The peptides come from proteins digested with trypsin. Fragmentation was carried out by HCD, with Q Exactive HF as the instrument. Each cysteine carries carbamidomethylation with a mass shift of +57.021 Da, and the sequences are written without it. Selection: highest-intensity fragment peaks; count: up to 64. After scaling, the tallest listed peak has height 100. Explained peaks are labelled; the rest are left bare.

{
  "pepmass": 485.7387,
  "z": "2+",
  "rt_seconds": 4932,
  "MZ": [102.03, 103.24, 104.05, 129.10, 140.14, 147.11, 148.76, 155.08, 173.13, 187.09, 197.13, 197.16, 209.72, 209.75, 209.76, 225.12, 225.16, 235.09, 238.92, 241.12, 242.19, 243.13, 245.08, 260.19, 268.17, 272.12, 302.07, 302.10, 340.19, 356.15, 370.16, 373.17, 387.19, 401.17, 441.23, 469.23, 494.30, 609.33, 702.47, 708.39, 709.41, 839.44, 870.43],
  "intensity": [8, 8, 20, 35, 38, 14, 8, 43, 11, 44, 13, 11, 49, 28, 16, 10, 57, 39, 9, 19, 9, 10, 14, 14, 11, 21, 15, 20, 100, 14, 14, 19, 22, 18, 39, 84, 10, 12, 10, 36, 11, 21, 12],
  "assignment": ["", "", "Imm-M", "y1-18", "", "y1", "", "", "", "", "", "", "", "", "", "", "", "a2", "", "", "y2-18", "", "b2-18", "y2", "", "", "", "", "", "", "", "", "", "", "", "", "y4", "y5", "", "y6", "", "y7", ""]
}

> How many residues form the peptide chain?
Residues: 8.

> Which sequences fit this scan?
MMVDSFLK (firm)

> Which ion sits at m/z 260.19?
The peak at m/z 260.19 is y2: the last 2 residues (LK), charge 1+.

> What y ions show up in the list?
y1, y2, y4, y5, y6 and y7.

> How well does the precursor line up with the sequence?
Referenced to the computed m/z of 485.7405, the error is -3.6 ppm.

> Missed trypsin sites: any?
None were missed.